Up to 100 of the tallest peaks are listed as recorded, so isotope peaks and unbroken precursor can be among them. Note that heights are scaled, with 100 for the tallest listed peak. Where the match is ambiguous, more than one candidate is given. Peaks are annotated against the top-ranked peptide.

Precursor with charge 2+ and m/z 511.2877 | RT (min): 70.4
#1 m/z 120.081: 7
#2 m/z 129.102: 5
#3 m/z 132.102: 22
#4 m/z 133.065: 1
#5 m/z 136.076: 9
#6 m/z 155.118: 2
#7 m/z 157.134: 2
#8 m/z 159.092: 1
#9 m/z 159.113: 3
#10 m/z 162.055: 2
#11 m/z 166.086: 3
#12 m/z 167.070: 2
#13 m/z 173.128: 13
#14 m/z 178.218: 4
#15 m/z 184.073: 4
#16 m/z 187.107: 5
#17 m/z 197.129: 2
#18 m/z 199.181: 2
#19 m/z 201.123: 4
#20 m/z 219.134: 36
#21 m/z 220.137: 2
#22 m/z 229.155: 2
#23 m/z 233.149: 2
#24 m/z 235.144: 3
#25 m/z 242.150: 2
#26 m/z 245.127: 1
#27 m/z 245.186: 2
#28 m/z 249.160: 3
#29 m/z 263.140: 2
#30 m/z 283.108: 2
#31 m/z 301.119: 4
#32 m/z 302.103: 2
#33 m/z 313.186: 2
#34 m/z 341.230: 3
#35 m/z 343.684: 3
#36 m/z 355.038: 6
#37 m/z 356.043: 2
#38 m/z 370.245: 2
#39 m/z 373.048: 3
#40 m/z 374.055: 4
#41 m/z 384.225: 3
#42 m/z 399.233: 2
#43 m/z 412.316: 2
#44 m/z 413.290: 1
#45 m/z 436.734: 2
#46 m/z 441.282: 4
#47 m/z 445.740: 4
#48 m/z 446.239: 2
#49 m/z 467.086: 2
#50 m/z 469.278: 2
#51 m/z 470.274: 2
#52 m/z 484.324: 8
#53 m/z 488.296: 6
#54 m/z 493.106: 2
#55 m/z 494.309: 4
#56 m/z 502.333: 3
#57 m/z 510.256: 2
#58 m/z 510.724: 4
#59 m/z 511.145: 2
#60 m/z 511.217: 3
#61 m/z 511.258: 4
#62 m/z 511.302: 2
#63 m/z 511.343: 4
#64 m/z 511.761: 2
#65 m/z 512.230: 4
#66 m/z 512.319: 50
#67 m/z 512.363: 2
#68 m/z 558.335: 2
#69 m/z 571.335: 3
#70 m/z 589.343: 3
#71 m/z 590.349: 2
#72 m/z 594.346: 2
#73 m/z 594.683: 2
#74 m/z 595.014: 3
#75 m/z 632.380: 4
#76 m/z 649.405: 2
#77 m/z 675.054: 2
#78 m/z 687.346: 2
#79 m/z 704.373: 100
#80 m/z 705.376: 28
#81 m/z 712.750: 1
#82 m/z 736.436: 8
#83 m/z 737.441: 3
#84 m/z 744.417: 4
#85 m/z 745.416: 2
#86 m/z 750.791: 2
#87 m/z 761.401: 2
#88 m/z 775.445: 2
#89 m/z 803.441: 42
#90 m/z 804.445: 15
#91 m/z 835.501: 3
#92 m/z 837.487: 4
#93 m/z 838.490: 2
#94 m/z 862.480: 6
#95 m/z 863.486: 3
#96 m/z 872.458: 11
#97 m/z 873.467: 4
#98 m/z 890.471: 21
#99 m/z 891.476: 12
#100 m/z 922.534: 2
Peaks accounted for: 132.102: y1, 219.134: y2, 341.230: b3, 488.296: b4, 589.343: b5, 704.373: b6, 803.441: b7, 890.471: b8, 445.740: b8^2, 201.123: y2-H2O, 571.335: b5-H2O, 687.346: b6-NH3, 343.684: b6-H2O^2, 872.458: b8-H2O, 436.734: b8-H2O^2, 775.445: a7, 862.480: a8, 159.113: int(VS-CO), 187.107: int(VS), 120.081: immonium F, 220.137: y2 isotope, 446.239: b8^2 isotope, 590.349: b5 isotope, 705.376: b6 isotope, 804.445: b7 isotope, 863.486: a8 isotope, 873.467: b8-H2O isotope, 891.476: b8 isotope
Ranking:
1) RLAFTDVSI | 99%
Mods: none; Chemical formula: C46H76N12O14; Theoretical neutral mass: 1020.5604 Da; Precursor mass error: +0.4 ppm; Matched intensity: 58%; Bonds covered: 6 of 8; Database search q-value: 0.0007; Species: Homo sapiens; Observed mass: 1020.561 Da; Order taken from the database: R1-A3

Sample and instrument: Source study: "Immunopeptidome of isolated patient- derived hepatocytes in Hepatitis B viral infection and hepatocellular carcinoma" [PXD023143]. Origin (species): Homo sapiens. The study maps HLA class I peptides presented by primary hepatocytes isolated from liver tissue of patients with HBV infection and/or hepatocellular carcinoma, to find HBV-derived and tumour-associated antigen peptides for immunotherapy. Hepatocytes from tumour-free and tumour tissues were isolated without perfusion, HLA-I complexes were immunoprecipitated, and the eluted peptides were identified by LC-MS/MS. Conditions of this sample: extract: HLA-I bound peptides (immunoprecipitation). The analysis was done without digesting the sample with a protease. How were the spectra acquired? On Orbitrap Fusion Lumos, using HCD.